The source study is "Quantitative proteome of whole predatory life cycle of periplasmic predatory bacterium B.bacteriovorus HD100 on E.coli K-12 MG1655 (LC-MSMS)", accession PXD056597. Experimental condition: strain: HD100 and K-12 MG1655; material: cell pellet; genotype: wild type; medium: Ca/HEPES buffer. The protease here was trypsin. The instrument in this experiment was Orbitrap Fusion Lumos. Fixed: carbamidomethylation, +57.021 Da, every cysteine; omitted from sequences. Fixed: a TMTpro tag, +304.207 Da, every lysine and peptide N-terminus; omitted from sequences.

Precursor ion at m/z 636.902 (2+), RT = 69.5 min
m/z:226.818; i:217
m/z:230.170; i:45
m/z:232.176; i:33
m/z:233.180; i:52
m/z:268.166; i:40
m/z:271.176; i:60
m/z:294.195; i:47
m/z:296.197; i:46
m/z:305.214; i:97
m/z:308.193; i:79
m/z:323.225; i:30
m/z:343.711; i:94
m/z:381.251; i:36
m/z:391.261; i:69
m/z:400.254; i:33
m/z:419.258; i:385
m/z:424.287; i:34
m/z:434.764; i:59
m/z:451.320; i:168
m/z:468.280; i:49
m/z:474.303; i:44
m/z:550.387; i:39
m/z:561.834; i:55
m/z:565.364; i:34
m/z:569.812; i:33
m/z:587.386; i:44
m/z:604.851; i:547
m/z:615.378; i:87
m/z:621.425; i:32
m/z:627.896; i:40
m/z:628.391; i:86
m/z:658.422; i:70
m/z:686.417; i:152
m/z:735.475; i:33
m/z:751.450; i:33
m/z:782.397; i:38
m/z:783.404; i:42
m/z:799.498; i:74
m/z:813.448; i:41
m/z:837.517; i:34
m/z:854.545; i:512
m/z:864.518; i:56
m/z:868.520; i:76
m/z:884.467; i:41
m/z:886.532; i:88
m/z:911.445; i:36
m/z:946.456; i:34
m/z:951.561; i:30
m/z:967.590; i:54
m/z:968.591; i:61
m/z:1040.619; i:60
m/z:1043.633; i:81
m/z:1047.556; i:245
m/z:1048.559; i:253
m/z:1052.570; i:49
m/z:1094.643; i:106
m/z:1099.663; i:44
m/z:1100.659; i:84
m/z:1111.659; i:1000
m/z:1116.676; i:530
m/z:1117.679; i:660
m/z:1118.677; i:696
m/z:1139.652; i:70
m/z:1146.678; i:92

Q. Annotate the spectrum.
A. 474.30 (y4); 587.39 (y5); 294.20 (y5^2); 658.42 (y6); 854.55 (y8); 419.26 (b1); 615.38 (b3); 686.42 (b4); 799.50 (b5); 886.53 (b6); 271.18 (y2-NH3); 837.52 (y8-NH3); 868.52 (b6-H2O); 967.59 (b7-H2O); 391.26 (a1); 627.90 (prec-H2O^2); 628.39 (prec-NH3^2); 268.17 (int(PVA)); 381.25 (int(PVAL)); 468.28 (int(PVALS)); 305.21 (intact tag); 968.59 (b7-H2O iso1)

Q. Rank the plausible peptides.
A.
#1 NPVALSVLR - 98%

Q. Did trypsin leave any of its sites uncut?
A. No.

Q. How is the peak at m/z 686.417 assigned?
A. m/z: 686.417 | Ion: b4 | Description: the first 4 residues (NPVA), charge 1+